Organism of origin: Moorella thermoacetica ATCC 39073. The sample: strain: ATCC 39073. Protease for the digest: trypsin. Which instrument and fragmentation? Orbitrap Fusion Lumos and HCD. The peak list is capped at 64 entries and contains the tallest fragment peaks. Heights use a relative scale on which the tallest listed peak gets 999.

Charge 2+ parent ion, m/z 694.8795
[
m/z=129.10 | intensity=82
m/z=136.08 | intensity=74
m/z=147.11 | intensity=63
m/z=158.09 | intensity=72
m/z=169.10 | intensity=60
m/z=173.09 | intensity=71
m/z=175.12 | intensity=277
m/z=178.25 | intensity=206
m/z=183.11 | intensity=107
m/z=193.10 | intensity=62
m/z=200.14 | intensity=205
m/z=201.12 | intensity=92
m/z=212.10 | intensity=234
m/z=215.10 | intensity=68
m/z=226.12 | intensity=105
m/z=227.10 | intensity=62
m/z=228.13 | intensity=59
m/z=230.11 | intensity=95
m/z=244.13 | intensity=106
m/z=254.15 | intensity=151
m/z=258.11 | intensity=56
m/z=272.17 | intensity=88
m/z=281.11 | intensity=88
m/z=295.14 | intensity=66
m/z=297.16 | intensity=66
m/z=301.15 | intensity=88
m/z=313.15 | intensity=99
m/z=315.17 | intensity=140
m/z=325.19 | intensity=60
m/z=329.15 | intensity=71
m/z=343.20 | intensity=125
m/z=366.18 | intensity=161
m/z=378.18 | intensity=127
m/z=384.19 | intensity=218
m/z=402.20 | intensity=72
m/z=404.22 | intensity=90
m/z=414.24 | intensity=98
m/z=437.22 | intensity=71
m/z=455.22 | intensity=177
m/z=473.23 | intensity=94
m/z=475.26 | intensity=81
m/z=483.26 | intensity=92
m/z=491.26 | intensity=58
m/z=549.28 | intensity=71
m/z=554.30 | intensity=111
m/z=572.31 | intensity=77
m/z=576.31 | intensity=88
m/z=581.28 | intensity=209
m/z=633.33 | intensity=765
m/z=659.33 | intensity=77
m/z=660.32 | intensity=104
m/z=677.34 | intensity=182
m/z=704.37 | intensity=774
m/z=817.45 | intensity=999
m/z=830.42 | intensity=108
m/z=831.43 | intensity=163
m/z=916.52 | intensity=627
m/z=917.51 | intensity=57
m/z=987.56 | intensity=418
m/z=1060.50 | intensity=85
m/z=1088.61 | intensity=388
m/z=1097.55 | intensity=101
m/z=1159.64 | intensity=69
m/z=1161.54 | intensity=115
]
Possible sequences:
* ASAATAVLAGTAGATR (confident, 99%)
Modified residues: none
Matched intensity: 63%
Backbone bonds with an ion: 11 of 15
Precursor neutral mass: 1387.744 Da
Order taken from the database: A1-A3, G13-T15
Peak labels:
158.09,y1-NH3
173.09,AT internal
175.12,y1
212.10,b3-H2O
226.12,AAT-H2O internal
230.11,b3
244.13,AAT internal
301.15,b4
315.17,AATA internal
343.20,ATAV internal
384.19,b5-H2O
402.20,b5
404.22,y4
455.22,b6-H2O
473.23,b6
475.26,y5
554.30,b7-H2O
572.31,b7
576.31,y6
633.33,y7
704.37,y8
817.45,y9
916.52,y10
987.56,y11
1088.61,y12
1159.64,y13